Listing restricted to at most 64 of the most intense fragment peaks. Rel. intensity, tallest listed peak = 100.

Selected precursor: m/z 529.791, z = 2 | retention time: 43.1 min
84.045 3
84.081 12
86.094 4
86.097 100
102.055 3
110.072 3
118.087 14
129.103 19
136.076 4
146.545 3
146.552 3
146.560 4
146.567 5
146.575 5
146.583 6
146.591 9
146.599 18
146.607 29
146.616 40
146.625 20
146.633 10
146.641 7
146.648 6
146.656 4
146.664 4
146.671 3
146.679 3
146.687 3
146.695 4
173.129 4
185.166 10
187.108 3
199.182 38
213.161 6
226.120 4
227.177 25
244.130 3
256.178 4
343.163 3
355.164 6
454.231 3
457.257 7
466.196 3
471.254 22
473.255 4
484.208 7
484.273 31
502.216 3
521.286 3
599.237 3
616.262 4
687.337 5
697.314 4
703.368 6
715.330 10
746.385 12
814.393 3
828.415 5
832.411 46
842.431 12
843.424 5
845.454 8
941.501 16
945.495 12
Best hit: ILEDKENVV
Certainty: 99%
PTMs: none
Bonds covered: 5 of 8
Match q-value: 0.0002
Protein match: Mitotic checkpoint serine/threonine-protein kinase BUB1 (BUB1, O43683)
Residues: 621-629
Protein's organism: Homo sapiens
Fragment matches: 118.087 is y1, 703.368 is y6, 832.411 is y7, 945.495 is y8, 473.255 is y8++, 227.177 is b2, 842.431 is b7, 941.501 is b8, 814.393 is y7-H2O, 199.182 is a2, 521.286 is p-NH3++, 244.130 is int. DK, 343.163 is int. ENV, 502.216 is int. EDKE, 84.045 is immonium E-H2O, 84.081 is immonium K-NH3, 86.097 is immonium L/I, 102.055 is immonium E

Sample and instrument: The origin of the sample is Homo sapiens. Sample details: run type: fraction series; strain: SK-N-MC expressing HLA-A*02:01; material: cells; health: Ewing sarcoma; treatment: interferon gamma; dose: 100 IU/mL; time: 24 h; extract: HLA class I peptides (bb7.2 immunoprecipitation); fraction: 3. No protease was added before measurement. Spectra were recorded on Orbitrap Fusion using HCD fragmentation.